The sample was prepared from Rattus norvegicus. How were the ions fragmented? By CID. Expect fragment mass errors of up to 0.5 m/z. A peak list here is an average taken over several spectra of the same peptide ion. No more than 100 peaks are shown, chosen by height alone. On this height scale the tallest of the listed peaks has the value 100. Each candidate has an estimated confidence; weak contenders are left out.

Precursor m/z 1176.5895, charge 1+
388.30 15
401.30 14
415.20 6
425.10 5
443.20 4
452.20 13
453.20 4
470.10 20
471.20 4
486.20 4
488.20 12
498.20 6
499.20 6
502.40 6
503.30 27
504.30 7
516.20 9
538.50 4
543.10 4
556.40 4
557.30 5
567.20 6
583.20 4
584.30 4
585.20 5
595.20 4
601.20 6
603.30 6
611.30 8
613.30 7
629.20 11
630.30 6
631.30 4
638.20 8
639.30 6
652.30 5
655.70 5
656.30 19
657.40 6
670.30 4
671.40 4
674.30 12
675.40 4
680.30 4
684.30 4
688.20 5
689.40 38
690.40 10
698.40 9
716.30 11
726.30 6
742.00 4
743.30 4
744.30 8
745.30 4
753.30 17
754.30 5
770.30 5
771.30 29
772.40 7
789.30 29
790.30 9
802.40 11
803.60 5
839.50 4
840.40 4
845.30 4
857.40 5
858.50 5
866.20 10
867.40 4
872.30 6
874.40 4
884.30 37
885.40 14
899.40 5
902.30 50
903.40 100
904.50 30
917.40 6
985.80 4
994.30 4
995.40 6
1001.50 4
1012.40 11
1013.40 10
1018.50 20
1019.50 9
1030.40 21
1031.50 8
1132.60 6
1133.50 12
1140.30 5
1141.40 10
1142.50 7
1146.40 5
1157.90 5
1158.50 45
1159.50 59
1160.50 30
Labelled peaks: y(3) at 388.30, y(4) at 503.30, y(5) at 689.40, y(6) at 802.40, y(7) at 903.40, y(8) at 1018.50, b(5) at 488.20, b(6) at 674.30, b(7) at 789.30, b(8) at 902.30, b(9) at 1030.40, b(5)-H2O at 470.10, b(6)-H2O at 656.30, b(7)-H2O at 771.30, b(8)-H2O at 884.30, b(9)-H2O at 1012.40, prec-H2O at 1158.50, prec-NH3 at 1159.50, b(5)-H2O 13C at 471.20, y(4) 13C at 504.30, b(6)-H2O 13C at 657.40, b(6) 13C at 675.40, y(5) 13C at 690.40, b(7)-H2O 13C at 772.40, b(7) 13C at 790.30, y(6) 13C at 803.60, b(8)-H2O 13C at 885.40, y(7) 13C at 904.50, y(8) 13C at 1019.50, b(9) 13C at 1031.50
Call: SADTLWDIQK
Match confidence: confident, 99%
Formula: C52H81N13O18
Matched intensity: 60%